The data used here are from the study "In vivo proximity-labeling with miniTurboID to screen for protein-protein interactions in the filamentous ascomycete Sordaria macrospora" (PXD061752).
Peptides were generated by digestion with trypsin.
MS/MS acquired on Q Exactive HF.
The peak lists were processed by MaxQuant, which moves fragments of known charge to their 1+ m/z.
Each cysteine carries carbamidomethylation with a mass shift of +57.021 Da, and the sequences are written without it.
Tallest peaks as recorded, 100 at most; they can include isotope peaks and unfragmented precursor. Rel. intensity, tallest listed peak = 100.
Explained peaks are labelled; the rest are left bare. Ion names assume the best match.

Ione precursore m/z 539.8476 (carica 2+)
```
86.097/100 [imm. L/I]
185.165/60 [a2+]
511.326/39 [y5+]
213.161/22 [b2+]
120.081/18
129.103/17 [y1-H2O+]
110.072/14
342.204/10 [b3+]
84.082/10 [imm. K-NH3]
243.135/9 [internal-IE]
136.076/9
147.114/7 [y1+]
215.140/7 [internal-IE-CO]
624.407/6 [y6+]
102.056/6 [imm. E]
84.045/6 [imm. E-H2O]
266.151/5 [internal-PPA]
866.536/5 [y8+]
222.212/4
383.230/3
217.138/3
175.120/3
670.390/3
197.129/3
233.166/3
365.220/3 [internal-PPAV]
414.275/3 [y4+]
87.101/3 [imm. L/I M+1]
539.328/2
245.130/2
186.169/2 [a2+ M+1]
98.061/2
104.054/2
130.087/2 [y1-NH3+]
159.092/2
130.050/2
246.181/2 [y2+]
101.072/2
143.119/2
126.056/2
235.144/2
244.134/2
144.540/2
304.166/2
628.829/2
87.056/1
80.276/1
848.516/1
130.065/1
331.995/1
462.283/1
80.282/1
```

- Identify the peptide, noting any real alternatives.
  VIEILPPAVK, near certain, 99%

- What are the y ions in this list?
  y1, y2, y4, y5, y6 and y8.

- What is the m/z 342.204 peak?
  That peak, m/z 342.204, is b3+: the first 3 residues (VIE), charge 1+.